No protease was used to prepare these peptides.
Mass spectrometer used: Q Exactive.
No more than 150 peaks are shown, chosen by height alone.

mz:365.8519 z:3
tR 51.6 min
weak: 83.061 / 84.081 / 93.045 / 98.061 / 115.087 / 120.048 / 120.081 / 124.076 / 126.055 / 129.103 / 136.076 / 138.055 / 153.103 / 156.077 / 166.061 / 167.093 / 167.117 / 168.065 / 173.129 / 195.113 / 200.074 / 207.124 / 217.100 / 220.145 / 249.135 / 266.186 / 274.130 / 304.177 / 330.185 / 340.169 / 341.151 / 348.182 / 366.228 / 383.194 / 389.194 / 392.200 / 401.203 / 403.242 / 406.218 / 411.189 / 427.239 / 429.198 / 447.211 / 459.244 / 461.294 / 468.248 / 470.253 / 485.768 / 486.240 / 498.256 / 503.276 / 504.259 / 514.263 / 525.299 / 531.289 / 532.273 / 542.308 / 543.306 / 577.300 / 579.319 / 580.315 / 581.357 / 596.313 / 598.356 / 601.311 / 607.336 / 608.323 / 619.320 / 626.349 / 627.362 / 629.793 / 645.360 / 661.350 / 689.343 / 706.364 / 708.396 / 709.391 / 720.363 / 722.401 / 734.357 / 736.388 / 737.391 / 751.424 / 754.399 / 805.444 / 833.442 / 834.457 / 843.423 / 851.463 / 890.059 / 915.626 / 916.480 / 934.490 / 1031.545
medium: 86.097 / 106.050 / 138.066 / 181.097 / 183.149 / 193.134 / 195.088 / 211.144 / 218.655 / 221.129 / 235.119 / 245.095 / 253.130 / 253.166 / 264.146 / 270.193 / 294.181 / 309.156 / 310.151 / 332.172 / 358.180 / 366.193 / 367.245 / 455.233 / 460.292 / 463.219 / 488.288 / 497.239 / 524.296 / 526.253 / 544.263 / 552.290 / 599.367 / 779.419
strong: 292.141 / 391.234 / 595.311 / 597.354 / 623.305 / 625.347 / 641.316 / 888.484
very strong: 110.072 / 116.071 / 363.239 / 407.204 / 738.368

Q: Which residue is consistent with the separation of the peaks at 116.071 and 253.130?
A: They sit 137.059 apart, and that matches histidine (H) (residue mass 137.059).

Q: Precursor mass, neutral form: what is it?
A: 1094.534 Da; that is (m/z − 1.00728) times 3.

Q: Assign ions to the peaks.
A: 116.071: y1 +P, 253.130: y2 +H, 310.151: y3 +G, 407.204: y4 +P, 544.263: y5 +H, 641.316: y6 +P, 738.368: y7 +P, 245.095: b2 +M[Oxidation]P, 358.180: b3 +L, 455.233: b4 +P, 552.290: b5 +P, 689.343: b6 +H, 843.423: b8 +PG, 98.061: y1-H2O, 235.119: y2-H2O, 292.141: y3-H2O, 389.194: y4-H2O, 181.097: b2-CH4SO, 294.181: b3-CH4SO, 340.169: b3-H2O, 391.234: b4-CH4SO, 488.288: b5-CH4SO, 625.347: b6-CH4SO, 722.401: b7-CH4SO, 779.419: b8-CH4SO, 916.480: b9-CH4SO, 120.048: a1, 217.100: a2, 330.185: a3, 427.239: a4, 661.350: a6, 332.172: int PPH, 429.198: int HPGH, 526.253: int PHPGH, 542.308: int PLPPH, 623.305: int PPHPGH, 86.097: Imm-L/I, 110.072: Imm-H, 626.349: b6-CH4SO isotope

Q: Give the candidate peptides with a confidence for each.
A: M[Oxidation]PLPPHPGHP
Probability correct: 99%

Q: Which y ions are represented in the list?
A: y1, y2, y3, y4, y5, y6 and y7.